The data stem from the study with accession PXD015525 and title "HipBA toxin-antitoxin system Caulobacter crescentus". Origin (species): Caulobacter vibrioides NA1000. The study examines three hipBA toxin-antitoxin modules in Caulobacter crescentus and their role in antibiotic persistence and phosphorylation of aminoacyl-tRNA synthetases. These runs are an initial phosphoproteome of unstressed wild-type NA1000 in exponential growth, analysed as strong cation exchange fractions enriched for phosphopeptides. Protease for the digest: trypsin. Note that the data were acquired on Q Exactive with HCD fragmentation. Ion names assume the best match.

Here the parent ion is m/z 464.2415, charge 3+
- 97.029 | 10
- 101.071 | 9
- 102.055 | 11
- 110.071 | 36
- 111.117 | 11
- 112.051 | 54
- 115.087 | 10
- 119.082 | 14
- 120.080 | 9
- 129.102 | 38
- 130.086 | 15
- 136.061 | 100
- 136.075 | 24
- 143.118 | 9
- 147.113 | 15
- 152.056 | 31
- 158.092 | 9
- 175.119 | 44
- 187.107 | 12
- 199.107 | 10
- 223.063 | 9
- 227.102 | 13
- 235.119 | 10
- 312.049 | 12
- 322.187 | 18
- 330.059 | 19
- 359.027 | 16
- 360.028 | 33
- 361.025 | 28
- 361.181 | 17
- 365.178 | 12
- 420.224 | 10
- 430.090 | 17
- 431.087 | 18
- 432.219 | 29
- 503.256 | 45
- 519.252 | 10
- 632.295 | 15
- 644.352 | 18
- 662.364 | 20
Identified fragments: 175.119 is y1 +R, 361.181 is y3 +AD, 432.219 is y4 +A, 503.256 is y5 +A, 632.295 is y6 +E, 365.178 is y7²⁺ +P, 322.187 is b3 +LAH, 662.364 is b7, 158.092 is y1-NH3, 644.352 is b7-H2O, 102.055 is imm E, 110.071 is imm H
ID: LAHPVGSPEAAADR
Match confidence: 99%
Other possibilities: none in contention
Modified residues: none | Monoisotopic mass: 1389.7001 Da | Error: +1.9 ppm | Protein: M28-family zinc peptidase (CCNA_02662, A0A0H3CB63) | Species: Caulobacter vibrioides | Neutral mass: 1389.703 Da | Order not shown by the fragments: L1-H3, P4-S7, A12-D13